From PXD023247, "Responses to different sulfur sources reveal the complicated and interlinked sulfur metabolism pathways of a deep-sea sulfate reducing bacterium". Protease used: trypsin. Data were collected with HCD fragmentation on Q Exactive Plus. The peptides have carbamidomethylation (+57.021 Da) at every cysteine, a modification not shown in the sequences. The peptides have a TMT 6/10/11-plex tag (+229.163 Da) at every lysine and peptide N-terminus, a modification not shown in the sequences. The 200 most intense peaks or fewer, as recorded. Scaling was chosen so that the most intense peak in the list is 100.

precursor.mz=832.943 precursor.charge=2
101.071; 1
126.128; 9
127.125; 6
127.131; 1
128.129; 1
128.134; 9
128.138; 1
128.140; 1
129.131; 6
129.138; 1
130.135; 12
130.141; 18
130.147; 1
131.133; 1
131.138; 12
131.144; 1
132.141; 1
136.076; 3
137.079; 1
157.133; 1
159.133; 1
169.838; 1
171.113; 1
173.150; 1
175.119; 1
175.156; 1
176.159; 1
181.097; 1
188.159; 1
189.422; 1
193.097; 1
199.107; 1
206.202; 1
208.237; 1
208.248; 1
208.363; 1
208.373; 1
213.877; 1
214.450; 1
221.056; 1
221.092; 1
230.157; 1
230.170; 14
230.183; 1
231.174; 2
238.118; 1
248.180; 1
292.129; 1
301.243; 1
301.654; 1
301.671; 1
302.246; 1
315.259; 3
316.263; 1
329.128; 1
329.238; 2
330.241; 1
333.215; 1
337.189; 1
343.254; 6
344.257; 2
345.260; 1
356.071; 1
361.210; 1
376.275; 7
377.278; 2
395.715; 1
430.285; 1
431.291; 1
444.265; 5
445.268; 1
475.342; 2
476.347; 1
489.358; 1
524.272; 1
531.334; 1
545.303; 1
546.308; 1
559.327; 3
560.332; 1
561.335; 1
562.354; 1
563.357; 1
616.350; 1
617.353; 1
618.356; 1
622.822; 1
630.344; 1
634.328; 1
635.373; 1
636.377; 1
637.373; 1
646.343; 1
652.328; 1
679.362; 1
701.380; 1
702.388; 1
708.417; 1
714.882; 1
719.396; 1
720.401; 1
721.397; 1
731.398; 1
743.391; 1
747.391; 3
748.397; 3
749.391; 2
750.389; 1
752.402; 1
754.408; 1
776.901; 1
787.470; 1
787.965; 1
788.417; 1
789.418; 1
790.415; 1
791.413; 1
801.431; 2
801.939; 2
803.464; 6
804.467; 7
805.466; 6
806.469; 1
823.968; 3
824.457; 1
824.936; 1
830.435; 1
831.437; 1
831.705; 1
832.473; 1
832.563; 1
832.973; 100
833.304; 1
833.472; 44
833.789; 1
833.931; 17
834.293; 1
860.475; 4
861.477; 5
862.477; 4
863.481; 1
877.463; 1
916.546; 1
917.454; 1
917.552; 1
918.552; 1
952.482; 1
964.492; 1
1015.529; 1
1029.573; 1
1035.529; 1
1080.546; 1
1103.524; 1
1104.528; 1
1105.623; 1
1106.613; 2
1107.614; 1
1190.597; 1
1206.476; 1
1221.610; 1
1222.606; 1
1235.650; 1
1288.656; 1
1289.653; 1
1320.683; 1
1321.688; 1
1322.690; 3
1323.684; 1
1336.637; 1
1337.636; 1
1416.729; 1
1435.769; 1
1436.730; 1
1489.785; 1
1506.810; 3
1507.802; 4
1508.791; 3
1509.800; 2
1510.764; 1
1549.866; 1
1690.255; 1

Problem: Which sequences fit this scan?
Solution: VDWASEGEWK
Confidence in the match: 0.99

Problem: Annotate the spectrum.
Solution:
m/z 126.128: tag reporter
m/z 127.125: tag reporter
m/z 127.131: tag reporter
m/z 128.129: tag reporter
m/z 128.134: tag reporter
m/z 128.138: tag reporter
m/z 128.140: tag reporter
m/z 129.131: tag reporter
m/z 129.138: tag reporter
m/z 130.135: tag reporter
m/z 130.141: tag reporter
m/z 130.147: tag reporter
m/z 131.133: tag reporter
m/z 131.138: tag reporter
m/z 131.144: tag reporter
m/z 132.141: tag reporter M+1
m/z 230.170: whole tag
m/z 231.174: whole tag M+1
m/z 301.243: a1
m/z 302.246: a1 M+1
m/z 329.238: b1
m/z 330.241: b1 M+1
m/z 376.275: y1
m/z 377.278: y1 M+1
m/z 444.265: b2
m/z 445.268: b2 M+1
m/z 562.354: y2
m/z 563.357: y2 M+1
m/z 630.344: b3
m/z 701.380: b4
m/z 702.388: b4 M+1
m/z 731.398: y4-NH3
m/z 788.417: b5
m/z 877.463: y5
m/z 917.454: b6
m/z 964.492: y6
m/z 1035.529: y7
m/z 1103.524: b8
m/z 1104.528: b8 M+1
m/z 1221.610: y8
m/z 1222.606: y8 M+1
m/z 1336.637: y9
m/z 1337.636: y9 M+1

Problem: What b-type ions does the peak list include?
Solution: b1, b2, b3, b4, b5, b6 and b8.

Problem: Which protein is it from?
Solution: Efflux RND transporter permease subunit (E8L03_12225, A0ABX6NHL8), residues 901 to 910; number of other genes with the same peptide: 1.

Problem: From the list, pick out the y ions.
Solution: y1, y2, y5, y6, y7, y8 and y9.